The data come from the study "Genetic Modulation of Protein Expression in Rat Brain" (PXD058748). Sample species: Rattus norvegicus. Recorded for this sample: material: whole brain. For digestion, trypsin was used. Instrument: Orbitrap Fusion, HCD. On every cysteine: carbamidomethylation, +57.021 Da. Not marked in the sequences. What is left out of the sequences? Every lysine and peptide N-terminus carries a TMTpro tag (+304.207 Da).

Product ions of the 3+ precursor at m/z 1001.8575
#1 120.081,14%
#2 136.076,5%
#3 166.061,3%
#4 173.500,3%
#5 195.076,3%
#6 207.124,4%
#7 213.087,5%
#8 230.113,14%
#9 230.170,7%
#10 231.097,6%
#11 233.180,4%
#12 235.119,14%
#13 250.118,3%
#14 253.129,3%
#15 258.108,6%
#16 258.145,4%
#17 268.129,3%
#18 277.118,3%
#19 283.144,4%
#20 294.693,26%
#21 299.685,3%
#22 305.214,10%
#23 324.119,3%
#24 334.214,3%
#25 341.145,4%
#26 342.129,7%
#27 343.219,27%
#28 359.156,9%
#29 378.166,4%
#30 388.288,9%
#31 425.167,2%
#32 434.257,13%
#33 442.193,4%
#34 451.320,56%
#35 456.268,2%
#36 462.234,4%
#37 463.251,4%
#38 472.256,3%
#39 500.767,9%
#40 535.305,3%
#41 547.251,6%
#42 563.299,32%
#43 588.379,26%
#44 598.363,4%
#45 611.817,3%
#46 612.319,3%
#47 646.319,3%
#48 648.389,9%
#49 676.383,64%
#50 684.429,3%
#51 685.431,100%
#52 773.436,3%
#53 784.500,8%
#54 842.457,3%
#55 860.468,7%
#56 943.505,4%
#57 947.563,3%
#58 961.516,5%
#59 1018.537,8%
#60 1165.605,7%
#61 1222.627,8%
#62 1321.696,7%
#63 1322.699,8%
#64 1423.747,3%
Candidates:
  EELPSTGFGVTQETEFYVPHK (0.99)
Monoisotopic mass: 3002.5522 Da
Error: -0.5 ppm
Matched intensity: 84%
Cleavages seen: 15 of 20
Measured neutral mass: 3002.551 Da
Annotated peaks: 120.081 = immonium F; 136.076 = immonium Y; 207.124 = internal PH-CO; 213.087 = internal ET-H2O; 230.113 = internal TQ; 231.097 = internal ET; 235.119 = internal PH; 258.108 = internal QE; 258.145 = internal GVT; 277.118 = internal EF; 294.693 = y(2)++; 305.214 = whole tag; 341.145 = internal TQE-H2O; 343.219 = y(3)++; 359.156 = internal TQE; 378.166 = internal TEF; 434.257 = b(1); 451.320 = y(1); 535.305 = a(2); 547.251 = internal PSTGFG; 563.299 = b(2); 588.379 = y(2); 648.389 = a(3); 676.383 = b(3); 685.431 = y(3); 773.436 = b(4); 784.500 = y(4); 842.457 = b(5)-H2O; 860.468 = b(5); 943.505 = b(6)-H2O; 947.563 = y(5); 961.516 = b(6); 1018.537 = b(7); 1165.605 = b(8); 1222.627 = b(9); 1321.696 = b(10); 1322.699 = b(10) isotope